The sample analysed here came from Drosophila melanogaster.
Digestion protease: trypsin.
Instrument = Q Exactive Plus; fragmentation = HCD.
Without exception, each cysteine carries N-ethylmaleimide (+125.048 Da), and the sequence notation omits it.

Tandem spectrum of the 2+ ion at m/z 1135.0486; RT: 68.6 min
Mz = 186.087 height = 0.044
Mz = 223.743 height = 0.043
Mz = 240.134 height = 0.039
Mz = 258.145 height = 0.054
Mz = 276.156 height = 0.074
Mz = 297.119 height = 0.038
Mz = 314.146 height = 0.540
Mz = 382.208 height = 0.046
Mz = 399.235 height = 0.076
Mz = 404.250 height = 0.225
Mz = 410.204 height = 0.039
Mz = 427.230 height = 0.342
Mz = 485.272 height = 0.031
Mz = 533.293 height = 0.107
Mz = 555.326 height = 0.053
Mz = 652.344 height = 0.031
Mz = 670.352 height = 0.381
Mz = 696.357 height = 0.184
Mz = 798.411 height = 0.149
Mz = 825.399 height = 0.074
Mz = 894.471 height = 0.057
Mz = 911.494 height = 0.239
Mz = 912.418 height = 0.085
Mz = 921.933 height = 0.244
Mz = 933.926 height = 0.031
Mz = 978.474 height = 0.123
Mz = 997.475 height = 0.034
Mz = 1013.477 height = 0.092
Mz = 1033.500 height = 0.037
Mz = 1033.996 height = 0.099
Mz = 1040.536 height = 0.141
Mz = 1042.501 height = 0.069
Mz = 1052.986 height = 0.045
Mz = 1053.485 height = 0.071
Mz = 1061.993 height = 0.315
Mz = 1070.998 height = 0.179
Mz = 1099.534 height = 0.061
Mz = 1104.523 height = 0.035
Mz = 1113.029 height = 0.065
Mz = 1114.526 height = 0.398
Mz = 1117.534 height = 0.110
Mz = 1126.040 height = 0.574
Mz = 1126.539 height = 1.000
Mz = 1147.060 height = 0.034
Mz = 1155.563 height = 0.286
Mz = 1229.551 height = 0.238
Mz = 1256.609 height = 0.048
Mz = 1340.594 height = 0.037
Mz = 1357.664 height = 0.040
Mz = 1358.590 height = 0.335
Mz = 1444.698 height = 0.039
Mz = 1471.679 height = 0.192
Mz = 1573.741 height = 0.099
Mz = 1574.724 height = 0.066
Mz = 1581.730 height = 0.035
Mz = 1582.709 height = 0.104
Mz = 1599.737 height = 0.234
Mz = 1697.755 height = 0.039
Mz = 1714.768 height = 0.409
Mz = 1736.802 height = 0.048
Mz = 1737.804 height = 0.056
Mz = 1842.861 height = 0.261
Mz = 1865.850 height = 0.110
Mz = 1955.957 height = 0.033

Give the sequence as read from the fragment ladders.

The 2+ precursor at m/z 1135.0486 corresponds to a neutral mass of 2268.083 Da.

With water plus a proton (19.018) as the starting point, the y ladder from the C-terminus reads:
y2 276.156: +257.138 = maybe E + K, or R + T; order not shown
y3 404.250: +128.094 = K
y4 533.293: +129.043 = E
y5 696.357: +163.064 = Y
y6 825.399: +129.042 = E
y8 1013.477: +188.078 = maybe G + M, or S + T; order not shown
y9 1114.526: +101.049 = T
y10 1229.551: +115.025 = D
y11 1358.590: +129.039 = E
y12 1471.679: +113.089 = L/I
y13 1599.737: +128.058 = Q
y14 1714.768: +115.031 = D
y15 1842.861: +128.093 = K
y16 1955.957: +113.096 = L/I
How far from the last y ion to MH+? 313.13 = a gap (residues unknown)

The b series goes from the N-terminus, and its starting value is a proton (1.007):
b2 186.087: +185.080 = maybe A + N, or G + Q; order not shown
b3 314.146: +128.059 = Q
b4 427.230: +113.084 = L/I
b5 555.326: +128.096 = K
b6 670.352: +115.026 = D
b7 798.411: +128.059 = Q
b8 911.494: +113.083 = L/I
b9 1040.536: +129.042 = E
b10 1155.563: +115.027 = D
b11 1256.609: +101.046 = T
b12 1357.664: +101.055 = T
b13 1444.698: +87.034 = S
b14 1573.741: +129.043 = E
b15 1736.802: +163.061 = Y
b16 1865.850: +129.048 = E
Step from the final b ion to the whole peptide (MH+ - H2O): 385.23 = a gap (residues unknown)

Combined: <185.080>QLKDQLEDTTSEYEK<257.138>. These steps give only the mass of each gap. L stands for leucine or isoleucine, which have the same mass.

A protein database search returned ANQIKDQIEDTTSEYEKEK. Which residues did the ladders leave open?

185.080: AN, 185.080 by calculation
257.138: EK, 257.138 by calculation
Total: 2268.076 Da calculated, 2268.083 Da from the precursor.

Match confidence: confident
What each peak is:
y2 276.156
y3 404.250
y4 533.293
y5 696.357
y6 825.399
y8 1013.477
y9 1114.526
y10 1229.551
y11 1358.590
y12 1471.679
y13 1599.737
y14 1714.768
y15 1842.861
y15++ 921.933
y16 1955.957
y16++ 978.474
y17++ 1042.501
y18++ 1099.534
b2 186.087
b3 314.146
b4 427.230
b5 555.326
b6 670.352
b7 798.411
b8 911.494
b9 1040.536
b10 1155.563
b11 1256.609
b12 1357.664
b13 1444.698
b14 1573.741
b15 1736.802
b16 1865.850
b17++ 997.475
b18++ 1061.993
y2-H2O 258.145
y11-H2O 1340.594
y13-H2O 1581.730
y13-NH3 1582.709
y17-H2O++ 1033.500
y17-NH3++ 1033.996
b3-NH3 297.119
b4-NH3 410.204
b6-H2O 652.344
b8-NH3 894.471
b18-H2O++ 1052.986
b18-NH3++ 1053.485
a4 399.235
precursor-H2O++ 1126.040
precursor-NH3++ 1126.539
internal-QIKD 485.272
b15 13C 1737.804